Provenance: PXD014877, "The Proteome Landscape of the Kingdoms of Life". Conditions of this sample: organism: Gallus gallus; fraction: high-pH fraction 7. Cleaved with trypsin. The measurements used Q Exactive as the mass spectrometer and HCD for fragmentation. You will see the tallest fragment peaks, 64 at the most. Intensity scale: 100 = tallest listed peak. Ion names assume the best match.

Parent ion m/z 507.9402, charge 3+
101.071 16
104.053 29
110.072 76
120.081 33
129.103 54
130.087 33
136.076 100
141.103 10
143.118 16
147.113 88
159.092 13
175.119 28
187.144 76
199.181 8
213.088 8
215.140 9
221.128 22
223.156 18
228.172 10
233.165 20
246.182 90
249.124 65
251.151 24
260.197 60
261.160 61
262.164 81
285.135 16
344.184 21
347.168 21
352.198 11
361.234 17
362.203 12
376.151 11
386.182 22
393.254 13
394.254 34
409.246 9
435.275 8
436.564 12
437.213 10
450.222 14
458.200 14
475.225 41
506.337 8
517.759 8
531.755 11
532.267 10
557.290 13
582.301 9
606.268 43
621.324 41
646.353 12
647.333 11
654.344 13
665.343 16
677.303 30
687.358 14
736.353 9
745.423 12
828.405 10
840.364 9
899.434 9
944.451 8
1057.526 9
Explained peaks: 147.113 (y1 +K) | 246.182 (y2 +V) | 409.246 (y3 +Y) | 621.324 (y5 +PD) | 736.353 (y6 +D) | 437.213 (y7++ +H) | 944.451 (y8 +A) | 1057.526 (y9 +L) | 654.344 (y11++ +HL) | 436.564 (y11+++) | 215.140 (b2 +TI) | 352.198 (b3 +H) | 557.290 (b10++) | 129.103 (y1-H2O) | 130.087 (y1-NH3) | 228.172 (y2-H2O) | 187.144 (a2) | 376.151 (internal-PDY) | 435.275 (internal-HLLA) | 110.072 (imm H) | 136.076 (imm Y)
Call: TIHLLAHDPDYVK [secure]
Theoretical neutral mass: 1520.7987 Da; Mass error: +0.0 ppm; Share of listed intensity explained: 42%; Bond coverage: 10 of 12; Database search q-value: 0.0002; Neutral mass: 1520.799 Da; Stretches of unproven order: T1-I2, P9-D10